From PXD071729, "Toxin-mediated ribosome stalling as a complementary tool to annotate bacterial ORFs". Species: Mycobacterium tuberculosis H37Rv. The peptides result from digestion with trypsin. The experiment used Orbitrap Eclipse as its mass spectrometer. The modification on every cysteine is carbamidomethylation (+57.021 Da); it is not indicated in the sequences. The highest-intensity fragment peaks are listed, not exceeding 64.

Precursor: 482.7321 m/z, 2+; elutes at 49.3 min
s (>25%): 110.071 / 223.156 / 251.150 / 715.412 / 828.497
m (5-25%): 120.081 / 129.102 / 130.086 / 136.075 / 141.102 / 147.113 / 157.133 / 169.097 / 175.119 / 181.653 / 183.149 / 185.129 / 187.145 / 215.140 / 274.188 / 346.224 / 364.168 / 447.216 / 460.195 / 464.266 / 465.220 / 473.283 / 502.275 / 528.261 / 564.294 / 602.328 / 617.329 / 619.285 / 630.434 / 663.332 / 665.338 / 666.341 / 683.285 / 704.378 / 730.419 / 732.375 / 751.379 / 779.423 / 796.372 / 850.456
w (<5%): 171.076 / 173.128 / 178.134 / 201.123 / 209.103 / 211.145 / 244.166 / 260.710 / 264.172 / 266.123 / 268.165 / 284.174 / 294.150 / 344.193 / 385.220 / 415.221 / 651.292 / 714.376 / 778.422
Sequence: APIGW[Dioxidation]NM[Oxidation]K (confidence 40%)
Observed mass: 963.450 Da
Identified fragments:
a2: 141.102
y1-H2O: 129.102
b2: 169.097
y5: 683.285
y7++: 447.216
y6-CH4SO: 732.375
y5-CH4SO: 619.285
y1-NH3: 130.086
y1: 147.113
y6: 796.372
b3-H2O: 264.172
y2: 294.150
y3-CH4SO: 344.193